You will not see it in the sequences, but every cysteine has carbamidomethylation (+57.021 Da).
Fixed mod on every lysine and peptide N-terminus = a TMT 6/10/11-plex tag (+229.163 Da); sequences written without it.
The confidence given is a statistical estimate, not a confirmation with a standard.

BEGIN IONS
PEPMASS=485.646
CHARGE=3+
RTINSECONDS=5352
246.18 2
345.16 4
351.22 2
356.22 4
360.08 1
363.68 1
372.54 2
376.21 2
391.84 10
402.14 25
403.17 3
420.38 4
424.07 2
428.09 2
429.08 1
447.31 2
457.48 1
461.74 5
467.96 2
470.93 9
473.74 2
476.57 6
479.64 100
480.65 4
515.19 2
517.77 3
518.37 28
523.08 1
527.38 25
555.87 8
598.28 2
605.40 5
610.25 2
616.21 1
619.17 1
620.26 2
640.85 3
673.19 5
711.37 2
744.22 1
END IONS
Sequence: VVGLLAGTLGVAR (almost certain, 99%)
PTMs: only the fixed ones
Explained intensity: 81%
Protein: 2-(3-amino-3-carboxypropyl)histidine synthase subunit 2 (Dph2, Q9CR25)
Position in protein: 283-295
Residues the ladder does not order: V1-A6, G7-T8
Fragment matches: [(345.16, "y(3)"), (402.14, "y(4)"), (673.19, "y(7)"), (391.84, "b(6)^2"), (470.93, "b(8)^2"), (527.38, "b(9)^2"), (555.87, "b(10)^2"), (605.40, "b(11)^2"), (640.85, "b(12)^2"), (461.74, "b(8)-H2O^2"), (518.37, "b(9)-H2O^2"), (479.64, "prec-H2O^3"), (403.17, "y(4) 13C")]

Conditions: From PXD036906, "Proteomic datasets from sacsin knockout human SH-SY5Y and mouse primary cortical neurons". Origin (species): Mus musculus. Protein digestion was performed with trypsin. The data were collected using CID fragmentation. Expect fragment mass errors of up to 0.5 m/z.